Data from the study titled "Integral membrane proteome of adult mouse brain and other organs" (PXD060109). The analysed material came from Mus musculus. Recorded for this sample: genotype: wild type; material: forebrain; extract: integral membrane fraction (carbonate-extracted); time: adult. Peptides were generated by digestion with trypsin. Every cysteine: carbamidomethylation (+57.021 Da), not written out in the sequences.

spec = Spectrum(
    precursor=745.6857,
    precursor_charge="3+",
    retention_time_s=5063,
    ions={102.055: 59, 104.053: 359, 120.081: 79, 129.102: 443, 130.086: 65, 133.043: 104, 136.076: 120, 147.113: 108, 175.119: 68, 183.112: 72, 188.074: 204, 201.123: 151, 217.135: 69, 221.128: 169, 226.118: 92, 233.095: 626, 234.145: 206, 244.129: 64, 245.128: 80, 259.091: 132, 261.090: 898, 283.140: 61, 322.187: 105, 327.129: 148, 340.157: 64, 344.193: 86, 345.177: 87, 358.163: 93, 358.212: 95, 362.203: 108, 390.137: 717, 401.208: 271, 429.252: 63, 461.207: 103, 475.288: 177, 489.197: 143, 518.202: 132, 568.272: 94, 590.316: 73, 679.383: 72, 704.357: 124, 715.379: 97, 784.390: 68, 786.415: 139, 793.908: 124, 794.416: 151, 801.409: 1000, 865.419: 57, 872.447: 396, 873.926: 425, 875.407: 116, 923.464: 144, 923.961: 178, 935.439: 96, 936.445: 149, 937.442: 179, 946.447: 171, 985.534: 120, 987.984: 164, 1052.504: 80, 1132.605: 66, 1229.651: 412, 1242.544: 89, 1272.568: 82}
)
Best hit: MEEVCGGDKPFLAPNDLQSK
Est. probability: 0.99
Chemical formula: C95H151N25O33S2; Theoretical neutral mass: 2234.0348 Da; Precursor error: +0.2 ppm; Matched intensity: 80%; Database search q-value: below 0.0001; Measured neutral mass: 2234.035 Da
Ions assigned:
m/z 102.055: imm. E
m/z 104.053: imm. M
m/z 120.081: imm. F
m/z 129.102: y1-H2O
m/z 130.086: y1-NH3
m/z 133.043: imm. C(cam)
m/z 147.113: y1
m/z 217.135: int. PF-CO
m/z 233.095: a2
m/z 234.145: y2
m/z 244.129: int. DK
m/z 245.128: int. PF
m/z 259.091: int. EE
m/z 261.090: b2
m/z 283.140: int. APN
m/z 327.129: int. PND
m/z 344.193: y3-H2O
m/z 345.177: y3-NH3
m/z 358.163: int. EEV
m/z 358.212: int. PFL
m/z 362.203: y3
m/z 390.137: b3
m/z 401.208: y7++
m/z 429.252: int. PFLA
m/z 461.207: a4
m/z 475.288: y4
m/z 489.197: b4
m/z 568.272: int. PNDLQ
m/z 590.316: y5
m/z 679.383: y12++
m/z 704.357: y6
m/z 784.390: y7-NH3
m/z 793.908: y15++
m/z 794.416: y15++ isotope
m/z 801.409: y7
m/z 865.419: y16-NH3++
m/z 872.447: y8
m/z 873.926: y16++
m/z 923.464: y17++
m/z 923.961: y17++ isotope
m/z 985.534: y9
m/z 987.984: y18++
m/z 1052.504: y19++
m/z 1132.605: y10
m/z 1229.651: y11